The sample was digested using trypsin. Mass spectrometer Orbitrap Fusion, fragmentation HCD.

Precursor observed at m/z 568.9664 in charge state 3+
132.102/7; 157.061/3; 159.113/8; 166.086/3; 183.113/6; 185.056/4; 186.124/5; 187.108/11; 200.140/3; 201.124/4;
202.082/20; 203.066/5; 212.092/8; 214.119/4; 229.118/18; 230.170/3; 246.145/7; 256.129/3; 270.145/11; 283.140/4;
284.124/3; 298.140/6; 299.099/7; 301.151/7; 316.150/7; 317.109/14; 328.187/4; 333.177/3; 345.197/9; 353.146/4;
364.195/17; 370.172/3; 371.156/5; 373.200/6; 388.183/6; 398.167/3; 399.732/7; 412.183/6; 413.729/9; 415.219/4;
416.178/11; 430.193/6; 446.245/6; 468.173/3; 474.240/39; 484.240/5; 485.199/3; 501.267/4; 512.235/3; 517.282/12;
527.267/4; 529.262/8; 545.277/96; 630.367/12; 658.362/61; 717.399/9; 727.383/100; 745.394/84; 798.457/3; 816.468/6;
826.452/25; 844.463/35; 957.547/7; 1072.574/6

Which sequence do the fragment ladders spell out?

Precursor m/z 568.9664, charge 3+, neutral mass 1703.877 Da.

We read the y series from the C-terminus, starting from water plus a proton (19.018):
y1 132.102: +113.084 = L/I
y2 246.145: +114.043 = N
y3 333.177: +87.032 = S
Mass difference, last y ion to MH+: 1371.71 = an unassigned stretch

The b series goes from the N-terminus, and its starting value is a proton (1.007):
b1 345.197: +344.190 = D with the terminal +229.16
b2 474.240: +129.043 = E
b3 545.277: +71.037 = A
b4 658.362: +113.085 = L/I
b5 745.394: +87.032 = S
b6 844.463: +99.069 = V
b7 957.547: +113.084 = L/I
b8 1072.574: +115.027 = D

From b 1072.574, y 333.177 and the neutral mass: 300.14 = a gap that could be H + Y, or N + W

Result: [TMT6plex]-DEALSVLD<gap 300.14>SNL, incomplete where a mass is shown. Any L could be I.

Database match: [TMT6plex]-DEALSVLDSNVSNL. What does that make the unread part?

300.14: SNV, 300.143 by calculation
Peptide mass: 1703.878 Da (calculated).

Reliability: almost certain
Ions assigned: y1 (132.102), internal-SV-CO (159.113), internal-LS-H2O (183.113), internal-DS-H2O (185.056), internal-NV-CO (186.124), internal-SV (187.108), internal-LS (201.124), internal-SN (202.082), internal-DS (203.066), internal-NV (214.119), y2-NH3 (229.118), intact tag (230.170), y2 (246.145), internal-SNV-H2O (283.140), internal-DSN-H2O (299.099), internal-SNV (301.151), y3-NH3 (316.150), internal-DSN (317.109), internal-VLD (328.187), y3 (333.177), b1 (345.197), internal-SNVS (388.183), y4-NH3 (415.219), internal-DSNV (416.178), internal-LDSN (430.193), a2 (446.245), b2 (474.240), a3 (517.282), b3-H2O (527.267), y5-NH3 (529.262), b3 (545.277), a4 (630.367), b4 (658.362), a5 (717.399), b5-H2O (727.383), b5 (745.394), a6 (816.468), b6-H2O (826.452), b6 (844.463), b7 (957.547), b8 (1072.574)